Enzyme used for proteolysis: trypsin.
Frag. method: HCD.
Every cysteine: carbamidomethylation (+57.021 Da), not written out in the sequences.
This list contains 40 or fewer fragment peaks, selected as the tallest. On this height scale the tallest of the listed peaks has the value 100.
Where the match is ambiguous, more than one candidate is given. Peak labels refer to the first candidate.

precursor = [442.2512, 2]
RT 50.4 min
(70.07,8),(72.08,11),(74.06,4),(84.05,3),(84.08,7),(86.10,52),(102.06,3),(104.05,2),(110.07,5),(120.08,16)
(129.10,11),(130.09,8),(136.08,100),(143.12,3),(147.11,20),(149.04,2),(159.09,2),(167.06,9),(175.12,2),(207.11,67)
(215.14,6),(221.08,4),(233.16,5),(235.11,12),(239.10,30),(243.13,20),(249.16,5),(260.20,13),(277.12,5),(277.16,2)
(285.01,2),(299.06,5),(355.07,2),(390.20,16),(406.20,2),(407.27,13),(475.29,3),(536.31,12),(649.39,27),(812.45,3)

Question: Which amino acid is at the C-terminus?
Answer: Lysine (K).

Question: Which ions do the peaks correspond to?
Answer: {"147.11": "y1", "260.20": "y2", "407.27": "y3", "536.31": "y4", "649.39": "y5", "812.45": "y6", "235.11": "b2", "129.10": "y1-18", "130.09": "y1-17", "207.11": "a2", "215.14": "internal LE-28", "243.13": "internal LE", "249.16": "internal YL-28", "277.12": "internal EF", "277.16": "internal YL", "390.20": "internal LEF", "406.20": "internal YLE", "84.05": "imm E-18", "84.08": "imm K-17", "86.10": "imm L/I", "102.06": "imm E", "120.08": "imm F", "136.08": "imm Y"}

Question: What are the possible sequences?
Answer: AYLEFLK (prob. 99%)

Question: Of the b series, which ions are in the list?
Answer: b2.

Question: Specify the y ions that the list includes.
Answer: y1, y2, y3, y4, y5 and y6.